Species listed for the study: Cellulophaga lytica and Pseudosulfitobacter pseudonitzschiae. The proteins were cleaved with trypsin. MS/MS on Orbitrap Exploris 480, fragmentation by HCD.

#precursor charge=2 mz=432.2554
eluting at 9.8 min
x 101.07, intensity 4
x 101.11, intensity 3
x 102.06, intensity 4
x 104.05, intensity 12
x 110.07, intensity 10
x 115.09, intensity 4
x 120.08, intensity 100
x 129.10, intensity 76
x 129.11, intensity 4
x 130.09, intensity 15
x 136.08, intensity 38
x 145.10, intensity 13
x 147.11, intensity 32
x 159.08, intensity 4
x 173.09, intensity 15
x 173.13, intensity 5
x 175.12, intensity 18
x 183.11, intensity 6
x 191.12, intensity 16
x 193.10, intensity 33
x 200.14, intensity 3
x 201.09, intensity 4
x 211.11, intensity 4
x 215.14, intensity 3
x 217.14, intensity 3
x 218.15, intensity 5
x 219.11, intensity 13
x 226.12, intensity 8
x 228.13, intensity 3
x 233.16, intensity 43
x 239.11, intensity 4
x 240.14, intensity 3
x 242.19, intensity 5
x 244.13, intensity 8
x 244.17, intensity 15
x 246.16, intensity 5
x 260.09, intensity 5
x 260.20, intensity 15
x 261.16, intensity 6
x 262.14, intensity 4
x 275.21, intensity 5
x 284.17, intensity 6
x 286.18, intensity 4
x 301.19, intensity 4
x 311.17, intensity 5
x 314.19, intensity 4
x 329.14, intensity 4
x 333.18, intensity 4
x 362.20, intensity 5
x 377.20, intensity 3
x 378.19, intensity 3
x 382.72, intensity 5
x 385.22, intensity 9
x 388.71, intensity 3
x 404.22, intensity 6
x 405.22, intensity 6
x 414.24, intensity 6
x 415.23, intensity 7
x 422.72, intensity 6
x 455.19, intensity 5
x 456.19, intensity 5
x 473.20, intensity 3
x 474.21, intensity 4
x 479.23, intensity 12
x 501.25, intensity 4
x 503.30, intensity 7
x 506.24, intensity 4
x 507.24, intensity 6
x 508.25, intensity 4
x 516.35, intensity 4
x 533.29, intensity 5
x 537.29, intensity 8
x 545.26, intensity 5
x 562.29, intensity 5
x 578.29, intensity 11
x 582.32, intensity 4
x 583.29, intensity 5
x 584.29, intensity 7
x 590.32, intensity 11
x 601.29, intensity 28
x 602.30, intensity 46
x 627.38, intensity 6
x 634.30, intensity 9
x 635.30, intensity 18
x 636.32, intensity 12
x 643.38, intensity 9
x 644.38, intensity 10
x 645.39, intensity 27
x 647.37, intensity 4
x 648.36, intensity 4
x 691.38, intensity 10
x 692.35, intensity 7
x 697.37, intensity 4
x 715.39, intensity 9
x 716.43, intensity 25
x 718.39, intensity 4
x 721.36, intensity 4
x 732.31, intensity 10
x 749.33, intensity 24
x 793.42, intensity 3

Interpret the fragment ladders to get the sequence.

Precursor (2+) at m/z 432.2554: neutral mass 862.496 Da.

y ladder from the C-terminus, baseline water + proton = 19.018:
y1 147.11: +128.09 = K
y2 275.21: +128.10 = K
y4 516.35: +241.14 = a gap that could be L/I + Q
y5 645.39: +129.04 = E
y6 716.43: +71.04 = A
Subtracting the last y ion from MH+: 147.07 = F

These steps get as far as FAE[241.14 Da]KK, leaving the gaps open.

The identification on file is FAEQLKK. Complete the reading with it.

241.14 = QL (calculated 241.143)
Whole peptide: calculated 862.491 Da, measured 862.496.

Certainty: 98%
Marked peaks: imm(Q) 101.07; imm(K) 101.11; imm(E) 102.06; imm(F) 120.08; y(1)-H2O 129.10; y(1)-NH3 130.09; y(1) 147.11; a(2) 191.12; b(2) 219.11; y(2) 275.21; y(5)-H2O(2+) 314.19; AEQ internal 329.14; y(4) 516.35; y(5)-H2O 627.38; y(5) 645.39; y(6) 716.43